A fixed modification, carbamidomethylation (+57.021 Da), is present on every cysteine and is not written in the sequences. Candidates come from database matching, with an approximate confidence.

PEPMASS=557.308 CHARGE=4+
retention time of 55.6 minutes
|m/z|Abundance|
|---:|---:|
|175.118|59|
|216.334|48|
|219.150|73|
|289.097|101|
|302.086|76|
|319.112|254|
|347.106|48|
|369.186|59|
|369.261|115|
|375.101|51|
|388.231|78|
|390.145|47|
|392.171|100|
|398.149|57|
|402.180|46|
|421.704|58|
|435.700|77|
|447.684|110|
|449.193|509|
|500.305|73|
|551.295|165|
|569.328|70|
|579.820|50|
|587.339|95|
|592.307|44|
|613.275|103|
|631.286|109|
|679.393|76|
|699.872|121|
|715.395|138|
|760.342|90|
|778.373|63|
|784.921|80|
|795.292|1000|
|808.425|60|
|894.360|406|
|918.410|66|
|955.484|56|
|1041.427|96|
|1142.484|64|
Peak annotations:
175.118	y1
388.231	y3
551.295	y4
679.393	y5
808.425	y6
955.484	y7
592.307	y9 2+
699.872	y11 2+
784.921	y13 2+
369.261	b3
500.305	b4
587.339	b5
715.395	b7
579.820	b11 2+
569.328	b5-H2O
Top hit: RVLMSAGLSKDLFEKYNVR
How sure: 99%
Modifications: none | Matched intensity: 26% | Species: Ectocarpus siliculosus

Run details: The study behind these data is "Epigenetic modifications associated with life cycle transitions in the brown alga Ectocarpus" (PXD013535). The sample was obtained from Ectocarpus siliculosus. The sample: strain: Ec32; material: histones from isolated nuclei; extract: acid-extracted histones, SDS-PAGE gel band, protease digest. Digestion was done with trypsin. Mass spectrometer Q Exactive HF-X, fragmentation HCD.